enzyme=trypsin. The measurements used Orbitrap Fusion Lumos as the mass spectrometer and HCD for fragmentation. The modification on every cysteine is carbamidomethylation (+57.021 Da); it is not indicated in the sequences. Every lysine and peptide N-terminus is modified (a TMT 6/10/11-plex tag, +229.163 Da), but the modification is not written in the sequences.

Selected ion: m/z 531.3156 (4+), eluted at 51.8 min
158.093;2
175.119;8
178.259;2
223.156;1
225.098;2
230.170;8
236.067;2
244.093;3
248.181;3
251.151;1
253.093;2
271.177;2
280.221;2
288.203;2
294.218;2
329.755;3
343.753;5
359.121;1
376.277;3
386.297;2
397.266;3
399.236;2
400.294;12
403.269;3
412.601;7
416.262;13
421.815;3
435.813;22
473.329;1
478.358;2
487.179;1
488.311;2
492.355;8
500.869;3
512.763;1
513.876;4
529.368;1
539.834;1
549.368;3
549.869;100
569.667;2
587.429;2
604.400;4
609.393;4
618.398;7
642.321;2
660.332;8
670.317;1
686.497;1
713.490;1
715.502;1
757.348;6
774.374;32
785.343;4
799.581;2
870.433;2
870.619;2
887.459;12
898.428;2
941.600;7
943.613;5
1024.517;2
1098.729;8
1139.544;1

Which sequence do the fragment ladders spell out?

Precursor m/z = 531.3156, charge = 4+, neutral mass = 2121.233 Da.

y ions in order from the C-terminus, measured from water plus a proton (19.018):
y1 175.119: +156.101 = R
y2 288.203: +113.084 = L/I
y3 416.262: +128.059 = Q
y5 660.332: +244.070 = a gap that may be D + E, or M(+15.99) + P (this step gives no order)
y6 774.374: +114.042 = N
y7 887.459: +113.085 = L/I
y8 1024.517: +137.058 = H
y9 1139.544: +115.027 = D
Between the last y ion and the whole peptide (MH+): 982.70 = unidentified residues

b ladder, read from the N-terminal end, beginning with a proton (1.007):
b1 587.429: +586.422 = K(+229.16) with the terminal +229.16
b2 686.497: +99.068 = V
b3 799.581: +113.084 = L/I
b4 870.619: +71.038 = A
b6 1098.729: +228.110 = a gap that may be D + L/I, or E + V, or M + P (this step gives no order)

b 870.619 plus y 1139.544 differs from the neutral mass plus two protons by 113.08 = L/I

Combined: KVLALDHLN<244.070>QLR. These steps give only the mass of each gap. L = Leu or Ile.

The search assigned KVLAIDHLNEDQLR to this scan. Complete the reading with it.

244.070 Da is ED, whose residues add up to 244.070.
Peptide mass: 2121.231 Da (calculated).

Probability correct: 99%
Peaks accounted for:
y1-NH3 158.093
y1 175.119
internal HL-CO 223.156
internal DH-CO 225.098
intact tag 230.170
internal NE 244.093
internal HL 251.151
internal DH 253.093
y2-NH3 271.177
y2 288.203
b1(2+) 294.218
b2(2+) 343.753
internal NED 359.121
y3-NH3 399.236
b3(2+) 400.294
b7(3+) 412.601
y3 416.262
b4(2+) 435.813
internal NEDQ 487.179
b9(3+) 488.311
b5(2+) 492.355
y8(2+) 512.763
b6(2+) 549.869
b11(3+) 569.667
b1 587.429
b7-H2O(2+) 609.393
b7(2+) 618.398
y5-H2O 642.321
y5 660.332
b2 686.497
y6-NH3 757.348
y6 774.374
b3 799.581
y7-NH3 870.433
b4 870.619
y7 887.459
y8 1024.517
b6 1098.729
y9 1139.544